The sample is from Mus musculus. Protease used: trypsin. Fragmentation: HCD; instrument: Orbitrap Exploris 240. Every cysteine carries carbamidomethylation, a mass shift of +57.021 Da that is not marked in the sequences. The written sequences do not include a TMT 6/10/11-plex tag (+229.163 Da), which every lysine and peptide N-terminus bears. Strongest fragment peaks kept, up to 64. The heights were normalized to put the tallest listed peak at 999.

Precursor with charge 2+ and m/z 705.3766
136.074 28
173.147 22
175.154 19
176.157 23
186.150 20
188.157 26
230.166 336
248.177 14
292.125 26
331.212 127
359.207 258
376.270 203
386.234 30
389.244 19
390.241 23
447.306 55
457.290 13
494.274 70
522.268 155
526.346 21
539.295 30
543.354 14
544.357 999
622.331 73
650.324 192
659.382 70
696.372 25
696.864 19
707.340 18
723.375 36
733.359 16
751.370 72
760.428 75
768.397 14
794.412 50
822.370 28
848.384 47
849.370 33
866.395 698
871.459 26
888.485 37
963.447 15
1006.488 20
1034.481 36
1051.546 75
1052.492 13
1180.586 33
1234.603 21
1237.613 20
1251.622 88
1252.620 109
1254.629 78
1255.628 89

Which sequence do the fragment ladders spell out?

Precursor m/z 705.3766 at 2+ works out to 1408.739 Da neutral mass.

Here is the y series, read from the C-terminus and starting from water plus a proton (19.018):
y1 376.270: +357.252 = K(+229.16)
y2 447.306: +71.036 = A
y3 544.357: +97.051 = P
y4 659.382: +115.025 = D
y5 760.428: +101.046 = T
y6 888.485: +128.057 = Q
y7 1051.546: +163.061 = Y
Going from the last y ion to the whole peptide (MH+): 358.20 = E with the terminal +229.16

Beginning at a proton (1.007), read the b ions from the N-terminus:
b1 359.207: +358.200 = E with the terminal +229.16
b2 522.268: +163.061 = Y
b3 650.324: +128.056 = Q
b4 751.370: +101.046 = T
b5 866.395: +115.025 = D
b6 963.447: +97.052 = P
b7 1034.481: +71.034 = A
Final b -> MH+ less water: 357.25 = K(+229.16)

Match = EYQTDPAK, mass (calc.) = 1408.760 Da.

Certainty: high
Assigned peaks:
- Imm-Y, 136.074
- intact tag, 230.166
- internal YQ, 292.125
- a(1), 331.212
- b(1), 359.207
- y(1), 376.270
- y(2), 447.306
- a(2), 494.274
- b(2), 522.268
- y(3)-H2O, 526.346
- y(3), 544.357
- a(3), 622.331
- b(3), 650.324
- y(4), 659.382
- precursor-H2O++, 696.372
- precursor-NH3++, 696.864
- a(4), 723.375
- b(4)-H2O, 733.359
- b(4), 751.370
- y(5), 760.428
- b(5)-H2O, 848.384
- b(5)-NH3, 849.370
- b(5), 866.395
- y(6)-NH3, 871.459
- y(6), 888.485
- b(6), 963.447
- a(7), 1006.488
- b(7), 1034.481
- y(7), 1051.546